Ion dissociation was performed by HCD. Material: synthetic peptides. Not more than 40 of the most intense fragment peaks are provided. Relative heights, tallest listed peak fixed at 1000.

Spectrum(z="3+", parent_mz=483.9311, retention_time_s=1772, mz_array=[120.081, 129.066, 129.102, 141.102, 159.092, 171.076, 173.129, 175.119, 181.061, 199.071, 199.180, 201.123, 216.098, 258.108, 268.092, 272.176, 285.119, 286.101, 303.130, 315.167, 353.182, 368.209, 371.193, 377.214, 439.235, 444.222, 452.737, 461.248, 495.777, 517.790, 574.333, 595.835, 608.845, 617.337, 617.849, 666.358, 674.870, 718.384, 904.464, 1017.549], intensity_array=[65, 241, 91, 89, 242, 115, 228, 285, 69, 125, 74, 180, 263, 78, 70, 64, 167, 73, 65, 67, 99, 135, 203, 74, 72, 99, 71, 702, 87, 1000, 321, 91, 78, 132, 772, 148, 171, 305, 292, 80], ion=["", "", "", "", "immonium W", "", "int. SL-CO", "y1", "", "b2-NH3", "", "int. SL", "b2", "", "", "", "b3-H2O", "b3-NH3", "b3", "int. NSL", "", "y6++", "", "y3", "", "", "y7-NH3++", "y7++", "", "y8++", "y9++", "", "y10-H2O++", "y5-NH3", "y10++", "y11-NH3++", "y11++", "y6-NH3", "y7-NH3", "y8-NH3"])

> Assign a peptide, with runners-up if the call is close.
* TNSLIWTTRTTR - confident, 99%

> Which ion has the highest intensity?
m/z 517.790 corresponds to y8++, i.e. the last 8 residues (IWTTRTTR), charge 2+.

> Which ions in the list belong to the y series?
y1, y3, y6, y7, y8, y9, y10 and y11.

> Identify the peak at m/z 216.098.
Assignment for m/z 216.098: b2, i.e. the first 2 residues (TN), charge 1+.